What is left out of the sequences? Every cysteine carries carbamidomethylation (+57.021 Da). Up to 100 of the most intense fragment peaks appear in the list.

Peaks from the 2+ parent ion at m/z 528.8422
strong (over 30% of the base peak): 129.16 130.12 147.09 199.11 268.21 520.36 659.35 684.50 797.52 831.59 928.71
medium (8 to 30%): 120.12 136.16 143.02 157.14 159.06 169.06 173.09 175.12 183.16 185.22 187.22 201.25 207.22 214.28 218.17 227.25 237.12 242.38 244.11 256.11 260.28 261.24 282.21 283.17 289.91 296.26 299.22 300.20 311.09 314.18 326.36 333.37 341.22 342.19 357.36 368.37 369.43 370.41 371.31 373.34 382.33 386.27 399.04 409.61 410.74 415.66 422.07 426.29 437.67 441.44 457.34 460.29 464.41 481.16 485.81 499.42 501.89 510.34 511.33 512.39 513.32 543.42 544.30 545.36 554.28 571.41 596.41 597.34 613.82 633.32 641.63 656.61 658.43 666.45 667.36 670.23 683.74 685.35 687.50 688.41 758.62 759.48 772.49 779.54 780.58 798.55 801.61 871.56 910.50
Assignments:
129.16: y1-H2O+
147.09: y1+
169.06: b2-NH3+
260.28: y2+
282.21: b3-NH3+
299.22: b3+
373.34: y3+
571.41: b6+
666.45: b7-H2O+
684.50: b7+
685.35: b7+ isotope
687.50: y6+
758.62: y7+
759.48: y7+ isotope
779.54: b8-H2O+
797.52: b8+
798.55: b8+ isotope
871.56: y8+
928.71: y9+
Call: KGIANSILIK
Assignment confidence: 0.99
Elemental formula: C48H89N13O13
Calculated monoisotopic mass: 1055.6703 Da
Matched intensity: 29%
Residues the ladder does not order: N5-S6

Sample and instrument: Species sampled: Buchnera aphidicola str. APS (Acyrthosiphon pisum). Sample details: strain: APS (symbiont of Acyrthosiphon pisum); material: Buchnera cells isolated from pea aphids; host: Acyrthosiphon pisum line LSR1, 4th instar. The peptides come from proteins digested with trypsin. The peptides were measured on Orbitrap Fusion. MS2 resolution: low (0.5 m/z tolerance).